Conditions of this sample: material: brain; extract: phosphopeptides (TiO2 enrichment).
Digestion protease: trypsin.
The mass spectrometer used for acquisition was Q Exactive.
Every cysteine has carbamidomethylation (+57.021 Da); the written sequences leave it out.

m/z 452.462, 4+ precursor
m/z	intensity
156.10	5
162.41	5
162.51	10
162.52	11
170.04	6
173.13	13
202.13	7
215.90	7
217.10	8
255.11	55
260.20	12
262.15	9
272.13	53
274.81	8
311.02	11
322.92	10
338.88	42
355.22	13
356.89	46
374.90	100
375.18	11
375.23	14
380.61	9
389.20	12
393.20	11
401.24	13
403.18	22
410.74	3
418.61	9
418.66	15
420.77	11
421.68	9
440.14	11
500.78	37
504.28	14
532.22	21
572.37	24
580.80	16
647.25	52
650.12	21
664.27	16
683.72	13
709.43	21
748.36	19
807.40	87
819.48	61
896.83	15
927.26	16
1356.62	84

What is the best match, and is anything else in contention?
1) DRMEDCYQHVNVLK (prob. 99%)

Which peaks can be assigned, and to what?
255.11: b2-NH3, 260.20: y2, 272.13: b2, 355.22: y6 2+, 375.18: a3, 403.18: b3, 410.74: y7-NH3 2+, 500.78: y8 2+, 532.22: b4, 572.37: y5, 580.80: y9 2+, 647.25: b5, 709.43: y6

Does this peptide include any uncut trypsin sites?
1 skipped, after R2.

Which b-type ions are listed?
b2, b3, b4 and b5.